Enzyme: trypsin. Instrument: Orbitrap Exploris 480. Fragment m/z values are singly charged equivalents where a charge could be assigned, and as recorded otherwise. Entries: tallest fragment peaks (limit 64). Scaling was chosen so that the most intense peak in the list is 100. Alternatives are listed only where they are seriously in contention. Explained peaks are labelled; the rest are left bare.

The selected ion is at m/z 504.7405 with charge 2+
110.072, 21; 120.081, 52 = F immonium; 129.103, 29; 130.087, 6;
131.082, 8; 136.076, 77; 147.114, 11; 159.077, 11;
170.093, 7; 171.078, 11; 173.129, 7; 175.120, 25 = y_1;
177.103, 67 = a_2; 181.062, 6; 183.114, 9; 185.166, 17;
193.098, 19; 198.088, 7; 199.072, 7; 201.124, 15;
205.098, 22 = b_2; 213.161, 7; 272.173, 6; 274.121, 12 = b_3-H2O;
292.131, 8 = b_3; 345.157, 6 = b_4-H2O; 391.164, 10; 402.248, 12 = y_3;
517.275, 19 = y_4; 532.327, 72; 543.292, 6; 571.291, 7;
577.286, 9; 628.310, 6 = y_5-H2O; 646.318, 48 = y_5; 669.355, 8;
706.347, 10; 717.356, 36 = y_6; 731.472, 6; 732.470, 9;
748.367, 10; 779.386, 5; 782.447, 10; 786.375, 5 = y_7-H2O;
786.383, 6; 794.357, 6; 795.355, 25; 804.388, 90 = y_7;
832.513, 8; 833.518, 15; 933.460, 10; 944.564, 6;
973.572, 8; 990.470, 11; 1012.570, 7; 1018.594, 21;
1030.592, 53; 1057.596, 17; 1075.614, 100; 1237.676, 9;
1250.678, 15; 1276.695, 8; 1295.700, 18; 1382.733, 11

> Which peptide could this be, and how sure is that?
GFSAEDVQR
ID confidence: 0.99